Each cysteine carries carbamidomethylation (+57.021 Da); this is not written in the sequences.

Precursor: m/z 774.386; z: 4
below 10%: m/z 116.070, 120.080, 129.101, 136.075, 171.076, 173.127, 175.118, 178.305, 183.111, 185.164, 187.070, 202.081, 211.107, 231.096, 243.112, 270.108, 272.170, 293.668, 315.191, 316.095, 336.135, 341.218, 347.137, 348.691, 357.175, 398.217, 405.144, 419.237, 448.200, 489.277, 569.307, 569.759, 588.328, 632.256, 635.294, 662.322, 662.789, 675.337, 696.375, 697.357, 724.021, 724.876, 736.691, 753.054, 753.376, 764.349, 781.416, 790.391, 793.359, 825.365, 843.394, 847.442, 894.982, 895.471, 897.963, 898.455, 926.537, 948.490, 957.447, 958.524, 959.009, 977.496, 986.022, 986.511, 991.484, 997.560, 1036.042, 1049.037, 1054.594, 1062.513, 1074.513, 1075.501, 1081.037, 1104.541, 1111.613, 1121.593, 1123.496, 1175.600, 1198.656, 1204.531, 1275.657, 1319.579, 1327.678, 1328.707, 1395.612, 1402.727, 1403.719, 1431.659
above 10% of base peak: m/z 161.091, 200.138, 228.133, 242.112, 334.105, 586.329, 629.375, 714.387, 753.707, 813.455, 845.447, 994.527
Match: FLHETSQNQNTTTDLDKYLSEPIFPR (prob. 90%)
Calculated mass: 3093.5043 Da
Intensity explained: 12%
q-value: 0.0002
Precursor neutral mass: 3093.515 Da
Order not fixed by the main ion series: F1-H3, E4-Q7, Q9-N10, T13-K17, S20-E21, P22-I23
Identified fragments: {"120.080": "immonium F", "136.075": "immonium Y", "175.118": "y1", "272.170": "y2", "315.191": "y5 2+", "398.217": "b3", "419.237": "y3", "629.375": "y5", "843.394": "b7", "845.447": "y7", "847.442": "y14 2+", "897.963": "y15 2+", "948.490": "y16 2+", "957.447": "b8", "958.524": "y8", "1121.593": "y9"}

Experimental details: Biological source: Arabidopsis thaliana. Experimental condition: genotype: PRR9:PRR9-GFP transgenic; material: seedlings; treatment: blue light 40 µmol m-2 s-1; time: 5 h blue light from ZT0 (ZT5); medium: MS medium with 3% sucrose; extract: GFP-Trap immunoprecipitation of PRR9-GFP, on-bead trypsin digest. Protein digestion was performed with trypsin. Which instrument and fragmentation? Orbitrap Fusion Lumos and HCD.